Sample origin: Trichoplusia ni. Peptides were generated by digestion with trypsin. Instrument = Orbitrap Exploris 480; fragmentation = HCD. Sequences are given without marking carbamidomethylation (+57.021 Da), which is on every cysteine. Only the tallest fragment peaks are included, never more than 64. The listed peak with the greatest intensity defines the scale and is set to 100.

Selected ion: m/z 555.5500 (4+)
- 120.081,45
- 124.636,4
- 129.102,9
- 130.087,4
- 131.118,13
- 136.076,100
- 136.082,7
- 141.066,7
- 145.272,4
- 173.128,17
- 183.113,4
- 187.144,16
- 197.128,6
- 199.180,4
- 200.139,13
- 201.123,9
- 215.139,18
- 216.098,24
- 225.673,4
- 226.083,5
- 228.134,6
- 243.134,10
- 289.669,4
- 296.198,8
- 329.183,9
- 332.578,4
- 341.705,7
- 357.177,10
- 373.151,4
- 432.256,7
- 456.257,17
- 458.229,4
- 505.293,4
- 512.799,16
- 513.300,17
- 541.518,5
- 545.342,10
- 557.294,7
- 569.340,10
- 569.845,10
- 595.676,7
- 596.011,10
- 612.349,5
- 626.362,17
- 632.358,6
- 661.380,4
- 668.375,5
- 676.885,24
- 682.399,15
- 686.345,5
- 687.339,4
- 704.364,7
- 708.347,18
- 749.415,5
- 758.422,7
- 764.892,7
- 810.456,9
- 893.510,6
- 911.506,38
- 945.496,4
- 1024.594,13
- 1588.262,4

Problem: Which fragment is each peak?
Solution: y3 (432.256); y4 (545.342); y5 (682.399); y5 2+ (341.705); y5 3+ (228.134); y6 (810.456); y7 (911.506); y7 2+ (456.257); y8 (1024.594); y8 2+ (512.799); y9 2+ (569.340); y10 2+ (626.362); y11 2+ (676.885); y12 2+ (758.422); b2 (201.123); b5 (557.294); b6 (704.364); y1-H2O (129.102); y1-NH3 (130.087); y11-NH3 2+ (668.375); y12-H2O 2+ (749.415); b2-H2O (183.113); b3-H2O (296.198); b6-H2O (686.345); b6-NH3 (687.339); a2 (173.128); internal TL-CO (187.144); internal TL-H2O (197.128); internal TL (215.139); internal TN (216.098); internal LE (243.134); internal TNL (329.183); internal LEN (357.177); F immonium (120.081); Y immonium (136.076); y8 2+ isotope (513.300); y9 2+ isotope (569.845)

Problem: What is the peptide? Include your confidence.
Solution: {"VTLENFYTNLITQHLERK": "99%"}

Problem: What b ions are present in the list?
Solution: b2, b5 and b6.

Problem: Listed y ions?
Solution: y3, y4, y5, y6, y7, y8, y9, y10, y11 and y12.

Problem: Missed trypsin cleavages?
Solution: Uncut after R17; total 1.